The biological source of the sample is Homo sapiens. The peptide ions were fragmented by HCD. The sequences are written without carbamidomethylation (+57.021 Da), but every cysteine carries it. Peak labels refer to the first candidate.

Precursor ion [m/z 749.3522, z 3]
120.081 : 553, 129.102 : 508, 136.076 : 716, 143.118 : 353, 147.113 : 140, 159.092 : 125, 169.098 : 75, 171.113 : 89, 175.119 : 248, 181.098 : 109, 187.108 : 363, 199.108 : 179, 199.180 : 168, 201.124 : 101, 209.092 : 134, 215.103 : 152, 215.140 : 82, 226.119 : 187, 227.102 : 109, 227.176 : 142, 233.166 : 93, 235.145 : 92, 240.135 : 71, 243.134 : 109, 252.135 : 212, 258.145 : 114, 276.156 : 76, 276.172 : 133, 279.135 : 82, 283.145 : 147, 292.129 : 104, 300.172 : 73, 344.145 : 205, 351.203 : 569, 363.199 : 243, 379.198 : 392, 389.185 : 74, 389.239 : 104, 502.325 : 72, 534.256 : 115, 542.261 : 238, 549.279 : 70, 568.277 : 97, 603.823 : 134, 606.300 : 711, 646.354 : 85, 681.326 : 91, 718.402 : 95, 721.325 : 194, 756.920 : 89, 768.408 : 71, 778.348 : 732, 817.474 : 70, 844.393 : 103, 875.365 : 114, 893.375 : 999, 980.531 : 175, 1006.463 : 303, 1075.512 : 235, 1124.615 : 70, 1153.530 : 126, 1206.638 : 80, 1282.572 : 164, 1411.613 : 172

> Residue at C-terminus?
R = arginine.

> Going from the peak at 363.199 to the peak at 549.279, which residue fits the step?
The separation is 186.080, consistent with tryptophan (W) at residue mass 186.079.

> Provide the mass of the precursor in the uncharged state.
2245.035 Da. Working: subtract the proton mass 1.00728 from the m/z, then multiply by 3.

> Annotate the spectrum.
  175.119 y1 +R
  363.199 y3 +TS
  549.279 y4 +W
  606.300 y5 +G
  721.325 y6 +D
  778.348 y7 +G
  893.375 y8 +D
  1006.463 y9 +L
  1153.530 y10 +F
  1282.572 y11 +Q[+0.9840]
  1411.613 y12 +E
  227.102 b2 +EP
  875.365 y8-18
  209.092 b2-18
  379.198 b4-18
  542.261 b5-18
  1075.512 b9-18
  199.108 a2
  143.118 internal AV-28
  169.098 internal PA
  171.113 internal AV
  240.135 internal KE-18
  258.145 internal KE
  276.172 internal FK
  534.256 internal FKEQ[+0.9840]
  568.277 internal YFKE
  120.081 immonium F
  136.076 immonium Y
  159.092 immonium W

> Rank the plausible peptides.
EPAVYFKEQ[+0.9840]FLDGDGWTSR, probability 0.99